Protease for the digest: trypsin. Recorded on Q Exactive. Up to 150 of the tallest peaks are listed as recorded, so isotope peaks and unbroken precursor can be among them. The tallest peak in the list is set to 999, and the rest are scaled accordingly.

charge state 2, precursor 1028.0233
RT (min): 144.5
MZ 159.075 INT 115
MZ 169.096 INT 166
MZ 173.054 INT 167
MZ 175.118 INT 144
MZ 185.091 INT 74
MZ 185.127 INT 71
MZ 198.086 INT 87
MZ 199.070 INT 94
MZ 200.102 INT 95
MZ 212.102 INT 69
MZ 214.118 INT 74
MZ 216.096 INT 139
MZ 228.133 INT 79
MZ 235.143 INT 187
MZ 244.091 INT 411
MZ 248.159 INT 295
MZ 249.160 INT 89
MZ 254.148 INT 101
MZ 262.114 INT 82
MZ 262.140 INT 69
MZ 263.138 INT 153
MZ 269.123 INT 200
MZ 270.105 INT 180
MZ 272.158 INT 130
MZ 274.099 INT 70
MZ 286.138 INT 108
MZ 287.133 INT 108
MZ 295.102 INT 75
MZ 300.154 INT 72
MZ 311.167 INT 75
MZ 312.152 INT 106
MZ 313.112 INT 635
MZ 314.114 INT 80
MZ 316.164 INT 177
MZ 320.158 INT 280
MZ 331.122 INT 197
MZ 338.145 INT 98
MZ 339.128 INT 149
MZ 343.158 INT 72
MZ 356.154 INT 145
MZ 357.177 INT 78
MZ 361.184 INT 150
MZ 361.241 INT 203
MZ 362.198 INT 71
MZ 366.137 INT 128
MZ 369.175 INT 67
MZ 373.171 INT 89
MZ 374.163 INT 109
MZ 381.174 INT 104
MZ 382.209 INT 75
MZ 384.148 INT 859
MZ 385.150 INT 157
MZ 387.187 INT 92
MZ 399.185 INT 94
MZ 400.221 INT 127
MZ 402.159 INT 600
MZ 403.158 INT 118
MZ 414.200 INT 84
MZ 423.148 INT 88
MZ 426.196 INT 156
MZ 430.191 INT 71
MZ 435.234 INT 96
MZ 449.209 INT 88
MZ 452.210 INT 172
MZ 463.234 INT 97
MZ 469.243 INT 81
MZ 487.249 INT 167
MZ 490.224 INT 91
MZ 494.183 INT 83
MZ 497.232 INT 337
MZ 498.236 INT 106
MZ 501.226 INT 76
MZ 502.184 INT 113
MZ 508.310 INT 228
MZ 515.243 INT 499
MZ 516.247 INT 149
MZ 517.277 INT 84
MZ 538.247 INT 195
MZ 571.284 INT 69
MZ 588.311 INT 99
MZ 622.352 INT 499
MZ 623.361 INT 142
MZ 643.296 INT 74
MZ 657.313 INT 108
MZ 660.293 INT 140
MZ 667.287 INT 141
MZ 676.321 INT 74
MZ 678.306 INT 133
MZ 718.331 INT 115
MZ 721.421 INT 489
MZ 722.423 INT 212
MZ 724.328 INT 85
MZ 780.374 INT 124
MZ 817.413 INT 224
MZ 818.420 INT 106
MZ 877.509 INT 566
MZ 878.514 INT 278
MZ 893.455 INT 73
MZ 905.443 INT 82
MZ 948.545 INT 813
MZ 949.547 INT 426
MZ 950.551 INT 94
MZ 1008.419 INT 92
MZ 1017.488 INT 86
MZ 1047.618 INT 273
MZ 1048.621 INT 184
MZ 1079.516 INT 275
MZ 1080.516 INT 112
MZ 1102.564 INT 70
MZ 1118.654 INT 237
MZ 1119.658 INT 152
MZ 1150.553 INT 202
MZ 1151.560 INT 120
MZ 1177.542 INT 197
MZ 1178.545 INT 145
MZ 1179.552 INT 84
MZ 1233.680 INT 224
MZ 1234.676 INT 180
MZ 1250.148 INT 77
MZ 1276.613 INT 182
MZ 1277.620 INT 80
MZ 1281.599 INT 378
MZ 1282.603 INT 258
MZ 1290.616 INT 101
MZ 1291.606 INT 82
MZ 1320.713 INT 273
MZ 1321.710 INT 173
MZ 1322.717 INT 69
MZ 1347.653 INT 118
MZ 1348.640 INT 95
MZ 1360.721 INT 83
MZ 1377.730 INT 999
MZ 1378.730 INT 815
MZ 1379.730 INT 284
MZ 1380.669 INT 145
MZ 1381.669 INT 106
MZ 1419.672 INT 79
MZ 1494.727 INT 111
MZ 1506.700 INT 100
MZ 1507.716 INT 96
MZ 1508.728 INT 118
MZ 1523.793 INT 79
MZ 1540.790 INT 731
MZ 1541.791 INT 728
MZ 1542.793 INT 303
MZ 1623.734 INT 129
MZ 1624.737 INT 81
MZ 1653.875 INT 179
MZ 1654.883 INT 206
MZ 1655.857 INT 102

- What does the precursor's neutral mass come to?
  2054.032 Da, found by subtracting 1.00728 from the m/z and multiplying the difference by 2.

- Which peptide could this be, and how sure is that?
  DGASALYGSDAVAGVVNFITK (99%)

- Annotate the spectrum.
  - internal-AS, 159.075
- b(2), 173.054
- internal-AL, 185.127
- internal-VN, 214.118
- a(3), 216.096
- internal-VAG, 228.133
- b(3), 244.091
- y(2), 248.159
- y(2) isotope, 249.160
- internal-SAL-H2O, 254.148
- internal-SAL, 272.158
- internal-SDA, 274.099
- internal-DAV, 286.138
- internal-GASA, 287.133
- b(4)-H2O, 313.112
- b(4)-H2O isotope, 314.114
- b(4), 331.122
- internal-DAVA, 357.177
- internal-VNF, 361.184
- y(3), 361.241
- internal-SDAV, 373.171
- a(5), 374.163
- b(5)-H2O, 384.148
- b(5)-H2O isotope, 385.150
- b(5), 402.159
- b(5) isotope, 403.158
- internal-YGSD, 423.148
- a(6), 487.249
- b(6)-H2O, 497.232
- b(6)-H2O isotope, 498.236
- y(4), 508.310
- b(6), 515.243
- b(6) isotope, 516.247
- y(5), 622.352
- y(5) isotope, 623.361
- b(7)-H2O, 660.293
- b(7), 678.306
- y(6), 721.421
- y(6) isotope, 722.423
- y(8), 877.509
- y(8) isotope, 878.514
- y(9), 948.545
- y(9) isotope, 949.547
- y(9) 2nd isotope, 950.551
- b(11), 1008.419
- y(10), 1047.618
- y(10) isotope, 1048.621
- y(11), 1118.654
- y(11) isotope, 1119.658
- y(12), 1233.680
- y(12) isotope, 1234.676
- y(13), 1320.713
- y(13) isotope, 1321.710
- y(13) 2nd isotope, 1322.717
- y(14), 1377.730
- y(14) isotope, 1378.730
- y(14) 2nd isotope, 1379.730
- y(15), 1540.790
- y(15) isotope, 1541.791
- y(15) 2nd isotope, 1542.793
- y(16), 1653.875
- y(16) isotope, 1654.883
Probably co-isolated: VYGLDQVMAGELLEFEDK, 2+, precursor 1028.50. Ions: y(2) 262.140, b(2) 263.138, b(3) 320.158, y(4) 538.247, y(5) 667.287, b(6) 676.321, y(6) 780.374, y(7) 893.455, y(9) 1079.516, y(10) 1150.553, b(12) 1276.613, y(11) 1281.599, y(12) 1380.669, y(13) 1508.728